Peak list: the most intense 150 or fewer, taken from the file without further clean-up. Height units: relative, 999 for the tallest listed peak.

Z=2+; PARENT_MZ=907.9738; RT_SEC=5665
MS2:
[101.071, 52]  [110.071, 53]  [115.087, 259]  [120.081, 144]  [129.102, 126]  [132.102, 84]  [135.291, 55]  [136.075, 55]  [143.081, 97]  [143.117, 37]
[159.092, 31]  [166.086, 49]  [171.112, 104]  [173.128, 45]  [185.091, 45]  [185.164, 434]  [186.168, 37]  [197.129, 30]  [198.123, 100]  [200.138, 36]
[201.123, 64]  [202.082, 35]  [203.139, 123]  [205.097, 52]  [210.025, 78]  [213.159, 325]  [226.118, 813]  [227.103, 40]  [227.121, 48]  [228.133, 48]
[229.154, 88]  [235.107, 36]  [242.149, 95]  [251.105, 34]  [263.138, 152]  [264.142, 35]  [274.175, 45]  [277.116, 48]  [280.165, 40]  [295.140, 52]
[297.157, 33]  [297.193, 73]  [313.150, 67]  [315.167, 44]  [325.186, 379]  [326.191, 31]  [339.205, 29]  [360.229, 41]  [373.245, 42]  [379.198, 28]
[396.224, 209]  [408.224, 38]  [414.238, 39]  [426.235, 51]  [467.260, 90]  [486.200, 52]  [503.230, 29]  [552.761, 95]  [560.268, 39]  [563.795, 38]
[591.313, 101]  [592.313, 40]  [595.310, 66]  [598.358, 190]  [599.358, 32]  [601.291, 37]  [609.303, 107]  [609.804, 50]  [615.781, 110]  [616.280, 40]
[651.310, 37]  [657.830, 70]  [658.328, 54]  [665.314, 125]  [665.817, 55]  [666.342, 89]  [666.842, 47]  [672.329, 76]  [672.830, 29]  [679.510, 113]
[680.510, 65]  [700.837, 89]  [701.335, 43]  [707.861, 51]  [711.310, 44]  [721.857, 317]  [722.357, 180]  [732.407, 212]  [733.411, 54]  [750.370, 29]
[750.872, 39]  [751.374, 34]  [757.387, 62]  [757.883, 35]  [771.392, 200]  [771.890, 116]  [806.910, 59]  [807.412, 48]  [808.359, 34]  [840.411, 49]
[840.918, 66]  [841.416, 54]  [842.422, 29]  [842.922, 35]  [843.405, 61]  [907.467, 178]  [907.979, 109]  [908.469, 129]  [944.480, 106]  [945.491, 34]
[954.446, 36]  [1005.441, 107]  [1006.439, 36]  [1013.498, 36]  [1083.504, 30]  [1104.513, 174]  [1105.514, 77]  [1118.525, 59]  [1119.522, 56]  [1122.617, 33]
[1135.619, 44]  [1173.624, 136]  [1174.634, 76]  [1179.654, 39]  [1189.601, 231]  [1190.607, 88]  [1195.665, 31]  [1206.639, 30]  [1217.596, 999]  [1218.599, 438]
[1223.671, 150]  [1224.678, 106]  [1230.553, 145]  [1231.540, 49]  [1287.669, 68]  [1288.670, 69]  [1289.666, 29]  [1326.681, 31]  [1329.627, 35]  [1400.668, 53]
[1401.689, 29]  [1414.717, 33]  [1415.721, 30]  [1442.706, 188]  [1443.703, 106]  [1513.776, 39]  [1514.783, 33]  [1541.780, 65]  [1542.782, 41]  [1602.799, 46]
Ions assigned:
m/z 101.071: Imm-Q
m/z 120.081: Imm-F
m/z 132.102: y1
m/z 185.164: a2
m/z 186.168: a2 iso1
m/z 203.139: y2
m/z 213.159: b2
m/z 242.149: internal VAA
m/z 274.175: y3
m/z 325.186: internal PQV
m/z 326.191: internal PQV iso1
m/z 339.205: internal LPQ
m/z 360.229: b3
m/z 373.245: y4
m/z 396.224: internal PQVA
m/z 467.260: internal PQVAA
m/z 486.200: internal PDC[+57.0215]L
m/z 552.761: b9²⁺
m/z 598.358: y6
m/z 599.358: y6 iso1
m/z 609.303: b10²⁺
m/z 609.804: b10²⁺ iso1
m/z 657.830: b11²⁺
m/z 658.328: b11²⁺ iso1
m/z 711.310: internal PDC[+57.0215]LPQ
m/z 721.857: b12²⁺
m/z 722.357: b12²⁺ iso1
m/z 732.407: b6
m/z 733.411: b6 iso1
m/z 771.392: b13²⁺
m/z 771.890: b13²⁺ iso1
m/z 806.910: b14²⁺
m/z 807.412: b14²⁺ iso1
m/z 907.979: prec²⁺
m/z 944.480: b8
m/z 945.491: b8 iso1
m/z 1104.513: b9
m/z 1105.514: b9 iso1
m/z 1189.601: a10
m/z 1190.607: a10 iso1
m/z 1217.596: b10
m/z 1218.599: b10 iso1
m/z 1326.681: y12
m/z 1414.717: a12
m/z 1415.721: a12 iso1
m/z 1442.706: b12
m/z 1443.703: b12 iso1
m/z 1513.776: a13
m/z 1514.783: a13 iso1
m/z 1541.780: b13
m/z 1542.782: b13 iso1
m/z 1602.799: y14
Call: VIFESRPDC[+57.0215]LPQVAAL [confident, 99%]
Elemental formula: C81H131N21O24S; Calculated monoisotopic mass: 1813.9397 Da; Cleavages seen: 12 of 15; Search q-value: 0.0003; Source protein: Delta-1-pyrroline-5-carboxylate synthase (ALDH18A1, P54886); Protein positions: 478-493; Order not shown by the fragments: V1-I2, S5-R6, P7-D8

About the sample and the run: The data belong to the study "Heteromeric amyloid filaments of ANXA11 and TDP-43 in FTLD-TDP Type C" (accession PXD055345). This one is from Homo sapiens. Enzyme used for proteolysis: chymotrypsin. MS instrument: Q Exactive Plus | fragmentation: HCD.